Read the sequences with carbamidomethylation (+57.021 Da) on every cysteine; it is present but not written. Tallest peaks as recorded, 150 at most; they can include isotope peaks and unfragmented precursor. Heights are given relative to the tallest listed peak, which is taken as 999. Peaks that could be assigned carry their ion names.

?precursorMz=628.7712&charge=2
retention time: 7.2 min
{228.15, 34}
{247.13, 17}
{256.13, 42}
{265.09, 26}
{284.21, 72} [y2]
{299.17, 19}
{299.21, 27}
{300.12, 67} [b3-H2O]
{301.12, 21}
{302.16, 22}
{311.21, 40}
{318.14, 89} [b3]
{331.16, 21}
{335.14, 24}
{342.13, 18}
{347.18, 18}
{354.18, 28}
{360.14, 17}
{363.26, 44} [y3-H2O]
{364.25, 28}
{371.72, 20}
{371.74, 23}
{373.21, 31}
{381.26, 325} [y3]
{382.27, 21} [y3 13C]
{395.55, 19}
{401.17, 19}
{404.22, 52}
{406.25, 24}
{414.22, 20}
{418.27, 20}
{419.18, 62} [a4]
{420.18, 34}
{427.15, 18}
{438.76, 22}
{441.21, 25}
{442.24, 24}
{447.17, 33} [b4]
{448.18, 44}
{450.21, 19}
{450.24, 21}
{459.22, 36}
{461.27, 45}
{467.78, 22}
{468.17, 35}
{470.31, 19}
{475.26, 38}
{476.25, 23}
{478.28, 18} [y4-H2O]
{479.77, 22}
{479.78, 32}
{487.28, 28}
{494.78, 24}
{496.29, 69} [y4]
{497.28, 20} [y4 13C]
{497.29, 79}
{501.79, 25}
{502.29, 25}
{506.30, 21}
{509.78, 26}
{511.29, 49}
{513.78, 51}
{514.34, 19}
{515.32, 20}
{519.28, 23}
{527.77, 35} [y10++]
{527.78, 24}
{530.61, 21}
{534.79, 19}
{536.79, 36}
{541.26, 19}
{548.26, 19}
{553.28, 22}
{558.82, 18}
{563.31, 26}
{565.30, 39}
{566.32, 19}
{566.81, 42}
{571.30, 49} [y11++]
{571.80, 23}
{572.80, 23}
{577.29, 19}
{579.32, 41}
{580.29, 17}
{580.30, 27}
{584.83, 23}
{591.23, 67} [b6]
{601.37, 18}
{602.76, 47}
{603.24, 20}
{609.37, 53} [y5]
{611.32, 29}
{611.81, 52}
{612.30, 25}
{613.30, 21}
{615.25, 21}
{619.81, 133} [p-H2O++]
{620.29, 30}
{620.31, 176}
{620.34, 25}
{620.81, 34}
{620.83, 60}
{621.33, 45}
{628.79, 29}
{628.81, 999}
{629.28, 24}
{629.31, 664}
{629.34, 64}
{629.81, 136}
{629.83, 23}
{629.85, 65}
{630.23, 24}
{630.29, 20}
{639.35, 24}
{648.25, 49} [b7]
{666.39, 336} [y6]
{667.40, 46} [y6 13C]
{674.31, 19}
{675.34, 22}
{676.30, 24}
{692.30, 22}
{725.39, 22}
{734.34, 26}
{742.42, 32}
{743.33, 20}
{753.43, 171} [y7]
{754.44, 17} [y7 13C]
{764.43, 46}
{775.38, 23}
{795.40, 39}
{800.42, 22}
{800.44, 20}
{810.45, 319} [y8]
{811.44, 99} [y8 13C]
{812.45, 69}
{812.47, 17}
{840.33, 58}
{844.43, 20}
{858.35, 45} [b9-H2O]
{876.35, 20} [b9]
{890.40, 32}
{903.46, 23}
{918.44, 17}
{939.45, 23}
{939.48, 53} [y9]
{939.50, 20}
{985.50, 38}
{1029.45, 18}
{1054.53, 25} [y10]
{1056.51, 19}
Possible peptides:
#1 DSDEGSGLDPHK 0.99
Modifications: none
Elemental formula: C50H77N15O23
Monoisotopic mass: 1255.5317 Da
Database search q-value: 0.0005
Protein: Congo red hypersensitive protein 2 (UTR2, P32623)
Neutral mass: 1255.528 Da
Termini: one end was not made by the enzyme
Residues whose order the peaks leave open: H11-K12

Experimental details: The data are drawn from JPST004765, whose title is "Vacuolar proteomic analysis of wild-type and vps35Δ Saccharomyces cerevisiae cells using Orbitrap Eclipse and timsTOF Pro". Sample origin: Saccharomyces cerevisiae. Recorded for this sample: strain: BY4741; material: isolated vacuoles; genotype: vps35 deletion; time: stationary phase. The proteins were cleaved with trypsin. Fragment m/z values are accurate only to about 0.5.